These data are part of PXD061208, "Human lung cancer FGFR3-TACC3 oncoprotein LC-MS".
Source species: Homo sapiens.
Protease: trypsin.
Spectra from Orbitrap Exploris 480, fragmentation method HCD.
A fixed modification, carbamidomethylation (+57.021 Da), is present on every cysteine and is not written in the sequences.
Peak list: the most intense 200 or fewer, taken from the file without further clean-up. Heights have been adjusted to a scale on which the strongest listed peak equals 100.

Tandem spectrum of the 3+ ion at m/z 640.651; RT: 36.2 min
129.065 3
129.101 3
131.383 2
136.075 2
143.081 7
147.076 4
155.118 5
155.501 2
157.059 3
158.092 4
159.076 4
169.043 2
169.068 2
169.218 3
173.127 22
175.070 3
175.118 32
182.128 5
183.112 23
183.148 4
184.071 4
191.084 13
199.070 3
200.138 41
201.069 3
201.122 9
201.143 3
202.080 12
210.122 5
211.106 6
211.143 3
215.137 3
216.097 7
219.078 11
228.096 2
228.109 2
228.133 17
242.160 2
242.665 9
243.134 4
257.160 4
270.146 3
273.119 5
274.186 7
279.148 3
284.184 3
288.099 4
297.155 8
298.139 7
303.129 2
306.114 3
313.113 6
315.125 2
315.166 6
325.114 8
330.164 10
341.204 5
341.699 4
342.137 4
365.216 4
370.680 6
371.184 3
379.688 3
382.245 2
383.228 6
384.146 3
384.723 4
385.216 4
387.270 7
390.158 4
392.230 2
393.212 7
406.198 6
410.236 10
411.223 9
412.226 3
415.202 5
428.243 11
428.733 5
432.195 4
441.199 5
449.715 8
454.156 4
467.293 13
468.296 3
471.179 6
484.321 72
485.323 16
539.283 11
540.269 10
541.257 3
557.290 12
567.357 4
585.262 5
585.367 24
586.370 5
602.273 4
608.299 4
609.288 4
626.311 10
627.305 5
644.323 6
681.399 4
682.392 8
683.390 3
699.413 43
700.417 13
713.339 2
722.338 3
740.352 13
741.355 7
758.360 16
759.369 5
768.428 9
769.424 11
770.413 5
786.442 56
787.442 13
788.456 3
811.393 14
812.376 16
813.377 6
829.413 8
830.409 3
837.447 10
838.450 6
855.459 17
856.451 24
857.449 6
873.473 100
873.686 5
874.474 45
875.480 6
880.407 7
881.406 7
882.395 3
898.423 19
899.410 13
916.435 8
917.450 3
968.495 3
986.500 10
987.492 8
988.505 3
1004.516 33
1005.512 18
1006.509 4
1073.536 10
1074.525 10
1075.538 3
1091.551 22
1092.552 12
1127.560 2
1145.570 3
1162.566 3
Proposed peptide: QVSLESNASMSSNTPLVR (very strong, 99%)
PTMs: none
Calculated monoisotopic mass: 1918.9418 Da
Explained intensity: 82%
Cleavages seen: 16 of 17
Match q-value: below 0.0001
Species: Homo sapiens
Measured neutral mass: 1918.931 Da
Order not fixed by the main ion series: Q1-V2
Matched peaks:
873.473 y8
484.321 y4
786.442 y7
874.474 y8 isotope
699.413 y6
200.138 a2
1004.516 y9
175.118 y1
856.451 y8-NH3
585.367 y5
183.112 SL-H2O internal
173.127 SL-CO internal
1091.551 y10
898.423 b9-H2O
1005.512 y9 isotope
228.133 b2
855.459 y8-H2O
758.360 b7
485.323 y4 isotope
812.376 b8-NH3
811.393 b8-H2O
467.293 y4-NH3
191.084 SM-CO internal
700.417 y6 isotope
787.442 y7 isotope
740.352 b7-H2O
899.410 b9-NH3
557.290 b5
202.080 SN internal
1092.552 y10 isotope
539.283 b5-H2O
428.243 b4
219.078 SM internal
769.424 y7-NH3
540.269 b5-NH3
986.500 y9-H2O
1074.525 y10-NH3
410.236 b4-H2O
330.164 SLE internal
626.311 b6-H2O
1073.536 y10-H2O
768.428 y7-H2O
201.122 SL internal
242.665 y4^2+
411.223 b4-NH3
916.435 b9
297.155 b3-H2O
682.392 y6-NH3
298.139 b3-NH3
741.355 b7-H2O isotope
387.270 y3
216.097 NT internal
274.186 y2
211.106 b2-NH3
644.323 b6
857.449 y8-NH3 isotope
875.480 y8 2nd isotope
315.166 b3
813.377 b8-NH3 isotope
210.122 b2-H2O
428.733 y8-NH3^2+
273.119 SNA internal
586.370 y5 isotope
759.369 b7 isotope
341.204 y6-H2O^2+
681.399 y6-H2O
257.160 y2-NH3
1006.509 y9 2nd isotope
567.357 y5-H2O
147.076 SS-CO internal
341.699 y6-NH3^2+
385.216 y7-NH3^2+
384.723 y7-H2O^2+
159.076 AS internal
390.158 SSNT internal
158.092 y1-NH3
183.148 PL-CO internal
184.071 SN-H2O internal
243.134 LE internal
1145.570 y11-NH3
211.143 PL internal
284.184 y5-H2O^2+
215.137 LE-CO internal
157.059 SS-H2O internal
201.143 a2 isotope
175.070 SS internal
1075.538 y10-NH3 isotope
683.390 y6-NH3 isotope
201.069 SM-H2O internal
468.296 y4-NH3 isotope
412.226 b4-NH3 isotope
303.129 SNT internal